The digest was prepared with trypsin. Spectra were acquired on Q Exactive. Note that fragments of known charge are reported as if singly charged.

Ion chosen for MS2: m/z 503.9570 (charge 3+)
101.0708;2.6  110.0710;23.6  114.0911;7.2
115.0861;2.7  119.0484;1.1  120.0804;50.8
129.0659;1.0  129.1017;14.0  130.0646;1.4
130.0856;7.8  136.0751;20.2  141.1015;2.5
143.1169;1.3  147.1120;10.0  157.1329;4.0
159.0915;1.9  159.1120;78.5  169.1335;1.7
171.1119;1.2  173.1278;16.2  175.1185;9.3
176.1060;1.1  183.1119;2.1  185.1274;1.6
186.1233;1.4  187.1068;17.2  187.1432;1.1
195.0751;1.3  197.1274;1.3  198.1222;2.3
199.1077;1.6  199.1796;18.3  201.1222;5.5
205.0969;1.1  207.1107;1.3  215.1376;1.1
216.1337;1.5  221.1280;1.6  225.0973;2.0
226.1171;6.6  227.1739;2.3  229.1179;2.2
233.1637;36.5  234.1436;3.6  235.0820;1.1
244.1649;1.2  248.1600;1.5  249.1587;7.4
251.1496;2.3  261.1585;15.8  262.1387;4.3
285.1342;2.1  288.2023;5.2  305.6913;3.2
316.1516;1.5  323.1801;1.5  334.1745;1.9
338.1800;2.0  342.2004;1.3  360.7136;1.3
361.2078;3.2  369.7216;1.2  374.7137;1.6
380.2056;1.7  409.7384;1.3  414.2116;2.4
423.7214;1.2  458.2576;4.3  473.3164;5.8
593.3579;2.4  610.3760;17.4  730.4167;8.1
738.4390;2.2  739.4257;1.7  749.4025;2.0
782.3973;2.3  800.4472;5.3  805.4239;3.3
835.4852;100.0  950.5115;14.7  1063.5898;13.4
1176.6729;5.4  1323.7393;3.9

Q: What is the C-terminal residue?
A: R (arginine).

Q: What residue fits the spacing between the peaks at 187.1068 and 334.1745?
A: A gap of 147.0677 fits phenylalanine (F), residue mass 147.0684.

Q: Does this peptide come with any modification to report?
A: Yes. Mods: carbamidomethylation on K10.

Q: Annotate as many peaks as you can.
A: y1 +R 175.1185, y2 +L 288.2023, y3 +K(+57.02) 473.3164, y4 +H 610.3760, y4++ 305.6913, y5 +Q 738.4390, y5++ 369.7216, y6 +P 835.4852, y7 +D 950.5115, y8 +I 1063.5898, y9 +I 1176.6729, y10 +F 1323.7393, b2 +SV 187.1068, b3 +F 334.1745, y5-NH3++ 361.2078, y6-NH3++ 409.7384, a2 159.1120, int. PQ-CO 198.1222, int. II-CO 199.1796, int. ID-CO 201.1222, int. PQ 226.1171, int. II 227.1739, int. ID 229.1179, int. FI-CO 233.1637, int. FI 261.1585, int. HK(+57.02) 323.1801, int. IID 342.2004, imm. Q 101.0708, imm. H 110.0710, imm. F 120.0804

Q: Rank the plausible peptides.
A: SVFIIDPQHK(+57.02)LR
How sure: fairly high, 90%
Also possible: none